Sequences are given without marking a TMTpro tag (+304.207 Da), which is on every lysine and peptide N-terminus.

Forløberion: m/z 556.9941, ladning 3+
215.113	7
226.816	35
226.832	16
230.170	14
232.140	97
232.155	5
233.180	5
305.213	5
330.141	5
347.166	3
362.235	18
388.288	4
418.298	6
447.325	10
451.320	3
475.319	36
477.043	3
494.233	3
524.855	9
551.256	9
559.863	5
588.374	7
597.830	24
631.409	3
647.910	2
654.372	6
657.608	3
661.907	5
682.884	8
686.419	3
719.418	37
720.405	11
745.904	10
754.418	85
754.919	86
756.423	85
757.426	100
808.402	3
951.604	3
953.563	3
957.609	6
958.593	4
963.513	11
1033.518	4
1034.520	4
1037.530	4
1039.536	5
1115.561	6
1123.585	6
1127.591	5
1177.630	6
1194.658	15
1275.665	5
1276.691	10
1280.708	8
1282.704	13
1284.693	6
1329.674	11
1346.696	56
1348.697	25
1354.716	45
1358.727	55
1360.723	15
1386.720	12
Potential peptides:
#1 GLPNKGFDGR, probability 0.99
Modified residues: only the fixed ones
Elemental formula: C62[13C]14H123N17[15N]4O20
Monoisotopic mass: 1667.9604 Da
Share of listed intensity explained: 27%
Cleavages seen: 7 of 9
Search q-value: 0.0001
Protein match: Large ribosomal subunit protein uL5 (rplE, Q6MJ25)
Position in protein: 116-125
Protein's organism: Bdellovibrio bacteriovorus
Stretches of unproven order: P3-N4, G9-R10
Peak identities:
y2-NH3	215.113
y2	232.140
intact tag	305.213
y3-NH3	330.141
y3	347.166
b1	362.235
a2	447.325
b2	475.319
y4	494.233
y5	551.256
b5++	559.863
b6++	588.374
y8++	597.830
y9++	654.372
b7++	661.907
b4	686.419
b8++	719.418
y8-NH3	1177.630
y8	1194.658

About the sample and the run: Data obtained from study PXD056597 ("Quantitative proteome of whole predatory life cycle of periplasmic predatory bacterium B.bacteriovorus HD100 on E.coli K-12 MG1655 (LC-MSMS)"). Biological source: Bdellovibrio bacteriovorus HD100. Experimental condition: strain: HD100 and K-12 MG1655; material: cell pellet; genotype: wild type; medium: Ca/HEPES buffer. Protein cleavage by trypsin. Acquisition was done on Orbitrap Fusion Lumos.